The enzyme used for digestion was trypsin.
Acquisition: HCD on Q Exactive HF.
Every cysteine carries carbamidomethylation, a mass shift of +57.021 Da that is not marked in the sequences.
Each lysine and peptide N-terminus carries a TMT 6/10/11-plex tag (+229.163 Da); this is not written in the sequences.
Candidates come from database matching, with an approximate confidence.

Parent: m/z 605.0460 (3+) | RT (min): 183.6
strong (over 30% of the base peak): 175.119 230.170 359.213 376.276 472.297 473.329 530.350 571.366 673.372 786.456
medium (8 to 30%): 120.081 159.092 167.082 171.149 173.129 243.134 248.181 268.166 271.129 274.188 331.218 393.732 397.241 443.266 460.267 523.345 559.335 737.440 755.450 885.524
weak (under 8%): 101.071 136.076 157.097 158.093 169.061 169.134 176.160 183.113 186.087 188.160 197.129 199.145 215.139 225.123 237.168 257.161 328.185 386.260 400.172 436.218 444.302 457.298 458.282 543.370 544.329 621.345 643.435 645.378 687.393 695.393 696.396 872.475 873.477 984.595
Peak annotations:
mz,ion
376.276,y1
473.329,y2
237.168,y2 2+
530.350,y3
643.435,y4
386.260,b2
457.298,b3
544.329,b4
673.372,b5
786.456,b6
885.524,b7
984.595,b8
645.378,a5
268.166,int IGP
230.170,cleaved tag
Putative peptide: GVASEIVVVSIGPK (0.99)
Formula: C77[13C]8H147N17[15N]2O23
Calculated mass: 1812.1126 Da
Explained intensity: 46%
Cleavages seen: 11 of 13
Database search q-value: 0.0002
Neutral mass: 1812.116 Da